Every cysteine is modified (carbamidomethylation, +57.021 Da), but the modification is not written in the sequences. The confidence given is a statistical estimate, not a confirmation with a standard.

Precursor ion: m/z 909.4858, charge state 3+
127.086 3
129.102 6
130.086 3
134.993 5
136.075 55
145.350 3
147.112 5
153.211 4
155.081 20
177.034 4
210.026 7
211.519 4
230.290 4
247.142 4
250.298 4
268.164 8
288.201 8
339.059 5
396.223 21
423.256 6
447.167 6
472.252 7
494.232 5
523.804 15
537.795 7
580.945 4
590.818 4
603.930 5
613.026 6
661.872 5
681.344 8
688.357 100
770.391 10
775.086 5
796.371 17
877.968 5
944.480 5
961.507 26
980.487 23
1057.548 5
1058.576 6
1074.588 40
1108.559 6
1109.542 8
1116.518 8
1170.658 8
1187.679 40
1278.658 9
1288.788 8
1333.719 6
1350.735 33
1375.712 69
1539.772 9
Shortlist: {"QVEHPLLSGLLYPGLQALDEEYLK at M+1": "strong"}
Modified residues: none; Molecular formula: C126H197N29O38; Species: Homo sapiens; Observed mass: 2725.436 Da (M+1 peak)
What each peak is:
688.357,y12²⁺
1375.712,y12
136.075,imm(Y)
1187.679,b11
1074.588,b10
1350.735,b12
961.507,b9
980.487,y8
396.223,PGLQ internal
155.081,PG internal
796.371,y6
1278.658,y11
268.164,PGL internal
1170.658,b11-NH3
681.344,y5
472.252,b9-H2O²⁺
537.795,b10²⁺
1333.719,b12-NH3
129.102,y1-H2O
423.256,y3
1108.559,y9
494.232,b4
1057.548,b10-NH3
944.480,b9-NH3
147.112,y1
130.086,y1-NH3
127.086,PG-CO internal

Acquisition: Species sampled: Homo sapiens. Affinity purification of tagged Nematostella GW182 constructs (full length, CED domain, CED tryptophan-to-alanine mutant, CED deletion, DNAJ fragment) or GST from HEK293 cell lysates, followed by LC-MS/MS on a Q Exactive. Digest: trypsin. Ions fragmented via HCD.